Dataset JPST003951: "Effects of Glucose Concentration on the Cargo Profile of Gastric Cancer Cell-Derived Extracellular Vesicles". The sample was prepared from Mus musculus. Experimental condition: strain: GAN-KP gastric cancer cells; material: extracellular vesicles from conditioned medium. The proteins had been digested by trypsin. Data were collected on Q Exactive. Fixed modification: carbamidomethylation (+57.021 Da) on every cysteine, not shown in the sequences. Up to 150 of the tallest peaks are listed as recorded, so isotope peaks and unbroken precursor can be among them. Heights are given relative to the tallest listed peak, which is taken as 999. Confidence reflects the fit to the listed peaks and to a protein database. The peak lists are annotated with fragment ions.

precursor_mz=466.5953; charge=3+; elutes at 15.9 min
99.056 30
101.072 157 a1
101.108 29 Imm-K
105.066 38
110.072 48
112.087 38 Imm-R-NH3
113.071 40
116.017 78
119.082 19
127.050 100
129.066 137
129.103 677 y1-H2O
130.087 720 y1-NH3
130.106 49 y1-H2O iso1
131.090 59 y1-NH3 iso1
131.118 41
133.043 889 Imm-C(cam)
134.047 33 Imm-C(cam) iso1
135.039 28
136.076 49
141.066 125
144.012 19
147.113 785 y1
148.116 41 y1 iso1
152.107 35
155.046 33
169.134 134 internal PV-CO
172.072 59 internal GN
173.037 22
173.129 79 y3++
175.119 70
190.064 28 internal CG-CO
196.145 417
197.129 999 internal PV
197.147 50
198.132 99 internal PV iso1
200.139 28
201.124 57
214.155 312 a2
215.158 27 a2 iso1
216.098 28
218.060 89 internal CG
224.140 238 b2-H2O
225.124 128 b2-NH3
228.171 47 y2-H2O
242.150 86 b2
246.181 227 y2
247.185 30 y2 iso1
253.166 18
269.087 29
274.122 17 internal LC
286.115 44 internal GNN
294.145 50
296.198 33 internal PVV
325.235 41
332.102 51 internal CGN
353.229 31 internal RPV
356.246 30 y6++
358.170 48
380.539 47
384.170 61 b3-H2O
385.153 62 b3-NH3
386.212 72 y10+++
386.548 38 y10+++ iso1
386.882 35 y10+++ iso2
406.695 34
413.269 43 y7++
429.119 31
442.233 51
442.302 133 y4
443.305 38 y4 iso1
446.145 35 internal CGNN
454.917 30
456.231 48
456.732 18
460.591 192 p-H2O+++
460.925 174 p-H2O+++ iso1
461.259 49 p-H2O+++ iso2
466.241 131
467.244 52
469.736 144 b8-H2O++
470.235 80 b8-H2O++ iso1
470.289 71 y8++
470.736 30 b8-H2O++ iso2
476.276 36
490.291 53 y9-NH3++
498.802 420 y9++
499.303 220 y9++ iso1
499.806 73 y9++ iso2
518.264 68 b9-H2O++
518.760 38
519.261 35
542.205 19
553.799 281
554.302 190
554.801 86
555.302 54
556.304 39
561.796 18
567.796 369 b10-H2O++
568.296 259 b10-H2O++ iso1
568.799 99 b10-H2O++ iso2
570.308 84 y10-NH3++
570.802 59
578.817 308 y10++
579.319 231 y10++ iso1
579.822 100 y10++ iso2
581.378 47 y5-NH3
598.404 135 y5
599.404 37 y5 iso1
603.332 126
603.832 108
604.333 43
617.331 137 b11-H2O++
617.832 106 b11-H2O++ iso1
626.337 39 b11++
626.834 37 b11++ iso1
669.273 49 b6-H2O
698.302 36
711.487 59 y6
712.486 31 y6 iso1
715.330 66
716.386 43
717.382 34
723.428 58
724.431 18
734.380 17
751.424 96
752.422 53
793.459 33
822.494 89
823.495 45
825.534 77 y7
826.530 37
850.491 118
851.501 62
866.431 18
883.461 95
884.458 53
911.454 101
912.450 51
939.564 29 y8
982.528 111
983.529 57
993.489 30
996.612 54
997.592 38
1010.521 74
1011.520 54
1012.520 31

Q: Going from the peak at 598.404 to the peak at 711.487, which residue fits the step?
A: Observed 113.083, residue mass 113.084, matched to leucine or isoleucine (L/I).

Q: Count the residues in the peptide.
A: It contains 12 residues.

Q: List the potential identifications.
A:
* QLCGNNIRPVVK | 99%